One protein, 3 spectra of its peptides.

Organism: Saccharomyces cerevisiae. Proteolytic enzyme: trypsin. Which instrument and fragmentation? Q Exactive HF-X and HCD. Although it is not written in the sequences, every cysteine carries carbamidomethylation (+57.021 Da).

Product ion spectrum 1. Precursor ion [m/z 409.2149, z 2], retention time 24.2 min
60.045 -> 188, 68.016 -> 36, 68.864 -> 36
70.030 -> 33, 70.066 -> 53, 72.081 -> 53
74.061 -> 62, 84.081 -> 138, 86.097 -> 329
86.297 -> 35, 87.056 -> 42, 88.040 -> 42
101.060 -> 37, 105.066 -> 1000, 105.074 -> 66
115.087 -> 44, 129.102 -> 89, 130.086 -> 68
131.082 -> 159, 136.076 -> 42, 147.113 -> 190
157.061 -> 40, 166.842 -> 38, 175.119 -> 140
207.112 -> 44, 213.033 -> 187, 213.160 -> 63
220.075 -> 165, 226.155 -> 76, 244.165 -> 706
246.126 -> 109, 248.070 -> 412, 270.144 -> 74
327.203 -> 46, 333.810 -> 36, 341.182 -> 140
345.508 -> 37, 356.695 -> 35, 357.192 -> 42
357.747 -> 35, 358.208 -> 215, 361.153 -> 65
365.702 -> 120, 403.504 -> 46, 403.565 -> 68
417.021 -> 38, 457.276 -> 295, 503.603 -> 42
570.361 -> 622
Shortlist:
  SCLVNPK	secure
Identified fragments:
60.045,a1
70.066,imm(P)
72.081,imm(V)
84.081,imm(K-NH3)
86.097,imm(L/I)
87.056,imm(N)
129.102,y1-H2O
130.086,y1-NH3
147.113,y1
213.160,LV internal
220.075,a2
226.155,y2-H2O
244.165,y2
248.070,b2
327.203,LVN internal
341.182,y3-NH3
358.208,y3
361.153,b3
365.702,y6^2
457.276,y4
570.361,y5

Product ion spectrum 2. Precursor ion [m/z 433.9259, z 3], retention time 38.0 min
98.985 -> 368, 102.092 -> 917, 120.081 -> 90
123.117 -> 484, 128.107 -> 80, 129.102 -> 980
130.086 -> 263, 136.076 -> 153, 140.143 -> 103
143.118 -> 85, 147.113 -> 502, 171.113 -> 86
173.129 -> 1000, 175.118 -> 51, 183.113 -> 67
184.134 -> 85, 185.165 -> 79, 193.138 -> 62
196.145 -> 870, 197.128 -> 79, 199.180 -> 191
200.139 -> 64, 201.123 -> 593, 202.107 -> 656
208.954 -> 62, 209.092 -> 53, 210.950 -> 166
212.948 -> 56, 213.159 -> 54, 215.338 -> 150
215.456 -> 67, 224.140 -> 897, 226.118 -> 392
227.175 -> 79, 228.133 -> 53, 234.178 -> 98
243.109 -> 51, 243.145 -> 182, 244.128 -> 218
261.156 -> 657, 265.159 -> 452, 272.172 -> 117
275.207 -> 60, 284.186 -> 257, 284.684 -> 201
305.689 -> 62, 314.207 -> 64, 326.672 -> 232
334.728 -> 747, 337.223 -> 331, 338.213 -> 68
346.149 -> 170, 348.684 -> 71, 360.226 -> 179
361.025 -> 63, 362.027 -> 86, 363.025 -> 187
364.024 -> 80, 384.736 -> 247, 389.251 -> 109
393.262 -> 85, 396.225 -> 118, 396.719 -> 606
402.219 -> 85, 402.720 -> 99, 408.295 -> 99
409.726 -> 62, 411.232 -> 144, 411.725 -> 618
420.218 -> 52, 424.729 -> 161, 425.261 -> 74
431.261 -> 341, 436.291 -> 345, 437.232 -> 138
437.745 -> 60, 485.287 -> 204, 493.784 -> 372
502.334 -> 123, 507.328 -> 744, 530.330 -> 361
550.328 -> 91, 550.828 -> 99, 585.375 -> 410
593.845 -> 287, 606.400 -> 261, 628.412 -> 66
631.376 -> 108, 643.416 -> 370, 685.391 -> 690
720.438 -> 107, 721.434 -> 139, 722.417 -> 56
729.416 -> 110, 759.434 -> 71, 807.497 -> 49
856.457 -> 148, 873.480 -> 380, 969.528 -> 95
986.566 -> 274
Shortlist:
  ISIINQELNKK	secure
Identified fragments:
129.102,y1-H2O
130.086,y1-NH3
147.113,y1
173.129,a2
183.113,b2-H2O
201.123,b2
275.207,y2
314.207,b3
389.251,y3
493.784,y8^2
502.334,y4
550.328,y9^2
550.828,y9^2 iso1
593.845,y10^2
631.376,y5
759.434,y6
856.457,y7-NH3
873.480,y7
969.528,y8-NH3
986.566,y8

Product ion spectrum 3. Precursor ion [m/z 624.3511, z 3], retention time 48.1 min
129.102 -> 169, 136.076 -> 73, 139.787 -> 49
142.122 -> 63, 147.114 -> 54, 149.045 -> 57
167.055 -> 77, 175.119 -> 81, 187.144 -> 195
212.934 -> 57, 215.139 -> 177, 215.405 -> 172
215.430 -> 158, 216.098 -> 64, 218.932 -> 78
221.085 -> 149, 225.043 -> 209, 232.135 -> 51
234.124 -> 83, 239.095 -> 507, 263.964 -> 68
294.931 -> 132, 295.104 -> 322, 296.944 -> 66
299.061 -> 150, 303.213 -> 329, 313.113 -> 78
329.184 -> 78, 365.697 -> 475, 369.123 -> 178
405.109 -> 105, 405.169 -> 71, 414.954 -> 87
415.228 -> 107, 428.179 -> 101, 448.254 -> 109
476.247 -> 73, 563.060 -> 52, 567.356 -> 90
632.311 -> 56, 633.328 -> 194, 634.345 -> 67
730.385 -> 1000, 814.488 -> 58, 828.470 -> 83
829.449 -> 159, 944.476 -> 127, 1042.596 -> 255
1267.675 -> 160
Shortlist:
  LTNFKPIIDVPSQDKR	secure
Identified fragments:
175.119,y1
187.144,a2
215.139,b2
216.098,TN internal
303.213,y2
329.184,b3
365.697,y6^2
415.228,y7^2
428.179,PSQD internal
448.254,a4
476.247,b4
633.328,y5
634.345,y11^2
730.385,y6
814.488,b7
829.449,y7
944.476,y8
1042.596,b9
1267.675,y11

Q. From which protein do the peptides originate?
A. Protein RED1 (RED1, P14291).

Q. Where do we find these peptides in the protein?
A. SCLVNPK (524-530), LTNFKPIIDVPSQDKR (586-601), ISIINQELNKK (758-768).

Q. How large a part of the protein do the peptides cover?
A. The covered part amounts to 34 of 827 residues (4%).